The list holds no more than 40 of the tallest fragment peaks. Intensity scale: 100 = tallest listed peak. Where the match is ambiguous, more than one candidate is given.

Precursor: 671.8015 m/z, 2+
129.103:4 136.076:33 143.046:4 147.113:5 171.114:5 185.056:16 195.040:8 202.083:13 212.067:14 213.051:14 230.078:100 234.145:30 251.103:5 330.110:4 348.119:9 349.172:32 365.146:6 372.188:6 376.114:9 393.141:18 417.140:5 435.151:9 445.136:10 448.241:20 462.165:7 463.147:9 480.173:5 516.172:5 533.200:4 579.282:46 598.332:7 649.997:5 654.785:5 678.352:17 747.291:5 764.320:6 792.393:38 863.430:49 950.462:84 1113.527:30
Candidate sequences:
* DNYSANVMVDSK - 0.99
Modified residues: none | Molecular formula: C55H87N15O22S | Calculated monoisotopic mass: 1341.5871 Da | Intensity explained: 87% | Source protein: Ras-related C3 botulinum toxin substrate 2 (RAC2, P15153) | Position in protein: 38-49 | Organism: Homo sapiens | Measured neutral mass: 1341.588 Da
Assigned peaks:
  129.10 y1-H2O
  136.08 imm(Y)
  147.11 y1
  202.08 a2
  212.07 b2-H2O
  213.05 b2-NH3
  230.08 b2
  234.15 y2
  251.10 internal YS
  349.17 y3
  365.15 a3
  372.19 internal SANV
  376.11 b3-NH3
  393.14 b3
  448.24 y4
  462.17 b4-H2O
  463.15 b4-NH3
  480.17 b4
  533.20 b5-H2O
  579.28 y5
  678.35 y6
  747.29 b7-NH3
  764.32 b7
  792.39 y7
  863.43 y8
  950.46 y9
  1113.53 y10

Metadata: Origin (species): Homo sapiens. The technique used to fragment the peptides was HCD.